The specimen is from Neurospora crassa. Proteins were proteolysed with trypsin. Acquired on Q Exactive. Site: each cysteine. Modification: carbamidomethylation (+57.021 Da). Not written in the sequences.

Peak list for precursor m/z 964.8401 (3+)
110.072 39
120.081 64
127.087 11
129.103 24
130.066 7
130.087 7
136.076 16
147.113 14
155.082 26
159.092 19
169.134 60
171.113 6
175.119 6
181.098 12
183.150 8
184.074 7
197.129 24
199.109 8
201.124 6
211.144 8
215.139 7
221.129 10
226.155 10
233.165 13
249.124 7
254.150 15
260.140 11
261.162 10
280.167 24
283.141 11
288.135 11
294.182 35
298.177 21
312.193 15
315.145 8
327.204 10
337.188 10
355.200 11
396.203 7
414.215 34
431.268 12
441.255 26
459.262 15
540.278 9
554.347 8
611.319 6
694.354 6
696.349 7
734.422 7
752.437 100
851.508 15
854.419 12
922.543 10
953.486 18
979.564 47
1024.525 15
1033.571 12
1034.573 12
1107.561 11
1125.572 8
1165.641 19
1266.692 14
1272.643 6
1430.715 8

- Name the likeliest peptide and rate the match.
  YLHPGQSAVATFTGPVTWGAVPTLFFK - 0.99

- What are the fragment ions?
  147.11: y1
294.18: y2
441.26: y3
221.13: y3(2+)
752.44: y6
851.51: y7
922.54: y8
979.56: y9
1165.64: y10
1266.69: y11
414.22: b3
696.35: b6
854.42: b8
953.49: b9
1024.53: b10
1125.57: b11
1272.64: b12
1430.72: b14
129.10: y1-H2O
130.09: y1-NH3
734.42: y6-H2O
396.20: b3-H2O
1107.56: b11-H2O
127.09: int PG-CO
155.08: int PG
169.13: int PV-CO
171.11: int AV
181.10: int PT-H2O
197.13: int PV
199.11: int PT
201.12: int VT
215.14: int TL
233.17: int LF-CO
249.12: int TF
254.15: int GPV
260.14: int TW-CO
261.16: int LF
280.17: int PVT-H2O
283.14: int PGQ
288.14: int TW
298.18: int PVT
312.19: int PTL
315.15: int WGA
355.20: int TGPV
459.26: int PTLF
540.28: int PGQSAV
110.07: imm. H
120.08: imm. F
136.08: imm. Y
159.09: imm. W

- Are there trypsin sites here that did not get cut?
  No missed sites.

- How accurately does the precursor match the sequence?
  Compared with the calculated m/z (964.8410), the error amounts to -0.9 ppm.

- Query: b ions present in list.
  b3, b6, b8, b9, b10, b11, b12 and b14.